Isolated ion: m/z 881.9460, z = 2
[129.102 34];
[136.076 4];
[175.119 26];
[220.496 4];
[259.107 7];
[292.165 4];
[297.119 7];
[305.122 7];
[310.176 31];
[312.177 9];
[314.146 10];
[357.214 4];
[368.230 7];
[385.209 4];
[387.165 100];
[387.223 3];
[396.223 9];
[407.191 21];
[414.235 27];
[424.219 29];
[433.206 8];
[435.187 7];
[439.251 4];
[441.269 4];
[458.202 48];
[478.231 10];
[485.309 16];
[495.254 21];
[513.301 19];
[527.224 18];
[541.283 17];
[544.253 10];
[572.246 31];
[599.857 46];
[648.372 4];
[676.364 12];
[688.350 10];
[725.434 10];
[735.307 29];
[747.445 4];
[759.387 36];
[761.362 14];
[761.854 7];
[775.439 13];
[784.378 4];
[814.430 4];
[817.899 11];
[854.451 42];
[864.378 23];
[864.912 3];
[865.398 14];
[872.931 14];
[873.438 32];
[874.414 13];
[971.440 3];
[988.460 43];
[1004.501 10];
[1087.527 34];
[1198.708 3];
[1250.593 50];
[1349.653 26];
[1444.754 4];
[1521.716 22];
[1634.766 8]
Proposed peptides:
1. KLGDVYVNDAFGTAHR (prob. 99%)
Chemical formula: C78H119N23O24; Share of listed intensity explained: 45%; Bond coverage: 12 of 15; Measured neutral mass: 1761.877 Da; Order not shown by the fragments: G3-D4, G12-A14
Annotation: 175.119 -> y1 +R, 312.177 -> y2 +H, 541.283 -> y5 +GTA, 688.350 -> y6 +F, 759.387 -> y7 +A, 874.414 -> y8 +D, 988.460 -> y9 +N, 1087.527 -> y10 +V, 1250.593 -> y11 +Y, 1349.653 -> y12 +V, 1521.716 -> y14 +GD, 761.362 -> y14^2, 1634.766 -> y15 +L, 817.899 -> y15^2, 414.235 -> b4, 513.301 -> b5 +V, 676.364 -> b6 +Y, 775.439 -> b7 +V, 1004.501 -> b9 +ND, 971.440 -> y9-NH3, 396.223 -> b4-H2O, 485.309 -> a5, 648.372 -> a6, 872.931 -> precursor-H2O^2, 873.438 -> precursor-NH3^2, 385.209 -> internal LGDV, 435.187 -> internal GDVY, 136.076 -> immonium Y

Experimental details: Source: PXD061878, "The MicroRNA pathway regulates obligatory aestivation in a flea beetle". The sample material stems from Psylliodes chrysocephalus. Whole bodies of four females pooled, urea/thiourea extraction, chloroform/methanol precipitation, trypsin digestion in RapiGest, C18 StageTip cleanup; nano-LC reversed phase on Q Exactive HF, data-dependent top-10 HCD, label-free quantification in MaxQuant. Sample details: material: whole body, adult females (pool of 4). Cleavage enzyme: trypsin. Fragmented by HCD.